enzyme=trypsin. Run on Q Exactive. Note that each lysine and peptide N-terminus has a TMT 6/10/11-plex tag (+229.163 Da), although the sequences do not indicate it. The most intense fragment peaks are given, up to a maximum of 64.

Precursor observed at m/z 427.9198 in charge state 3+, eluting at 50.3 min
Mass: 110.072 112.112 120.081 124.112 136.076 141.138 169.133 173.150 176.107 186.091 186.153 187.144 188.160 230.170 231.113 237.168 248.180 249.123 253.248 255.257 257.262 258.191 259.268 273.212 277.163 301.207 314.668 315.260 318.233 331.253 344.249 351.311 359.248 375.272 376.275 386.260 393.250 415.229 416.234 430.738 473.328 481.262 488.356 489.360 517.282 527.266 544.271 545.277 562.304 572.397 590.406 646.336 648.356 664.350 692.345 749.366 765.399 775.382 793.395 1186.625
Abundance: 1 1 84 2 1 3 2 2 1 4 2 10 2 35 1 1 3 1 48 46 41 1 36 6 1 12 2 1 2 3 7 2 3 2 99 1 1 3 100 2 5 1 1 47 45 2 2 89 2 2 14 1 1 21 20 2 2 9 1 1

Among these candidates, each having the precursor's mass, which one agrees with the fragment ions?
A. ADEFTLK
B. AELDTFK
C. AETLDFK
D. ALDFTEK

Best fit: A

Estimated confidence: high
Ion assignments:
mz,ion
376.275,y(1) +K
489.360,y(2) +L
590.406,y(3) +T
301.207,b(1) +A
416.234,b(2) +D
545.277,b(3) +E
692.345,b(4) +F
793.395,b(5) +T
359.248,y(1)-NH3
572.397,y(3)-H2O
527.266,b(3)-H2O
775.382,b(5)-H2O
273.212,a(1)
517.282,a(3)
664.350,a(4)
765.399,a(5)
231.113,internal FT-H2O
249.123,internal FT
120.081,immonium F
230.170,cleaved tag